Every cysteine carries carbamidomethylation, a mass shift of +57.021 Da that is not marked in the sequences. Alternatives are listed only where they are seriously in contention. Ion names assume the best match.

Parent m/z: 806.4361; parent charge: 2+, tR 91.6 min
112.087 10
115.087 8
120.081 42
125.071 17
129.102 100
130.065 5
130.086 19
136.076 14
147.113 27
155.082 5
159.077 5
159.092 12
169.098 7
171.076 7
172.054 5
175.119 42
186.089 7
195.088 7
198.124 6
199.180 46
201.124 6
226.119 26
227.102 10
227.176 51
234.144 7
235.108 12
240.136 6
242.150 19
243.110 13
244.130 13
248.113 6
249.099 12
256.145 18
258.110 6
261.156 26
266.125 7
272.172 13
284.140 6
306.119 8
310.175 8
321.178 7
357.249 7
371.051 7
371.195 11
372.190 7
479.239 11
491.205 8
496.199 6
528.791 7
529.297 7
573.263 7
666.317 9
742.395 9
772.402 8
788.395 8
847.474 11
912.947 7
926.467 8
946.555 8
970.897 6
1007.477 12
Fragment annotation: 129.102: y(1)-H2O, 227.176: b(2), 199.180: a(2), 120.081: immonium F, 147.113: y(1), 261.156: y(2), 130.086: y(1)-NH3, 243.110: int GAN, 244.130: y(2)-NH3, 1007.477: y(9), 847.474: b(8), 666.317: y(5), 946.555: b(9), 372.190: y(3)-H2O, 266.125: int HGA
Match: LLIQHGANVFEENK (90%)
Theoretical neutral mass: 1610.8417 Da
Error: +9.9 ppm
Matched intensity: 47%
Backbone bonds with an ion: 6 of 13
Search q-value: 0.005
From protein: Protein kinase domain-containing protein (CHLRE_03g168150v5, A0A2K3DWW9)
Species: Chlamydomonas reinhardtii
Neutral mass: 1610.858 Da

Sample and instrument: Organism: Chlamydomonas reinhardtii. The sample: strain: M32; genotype: wild type; material: isolated cilia. The peptides result from digestion with trypsin. Which instrument and fragmentation? Q Exactive HF and HCD.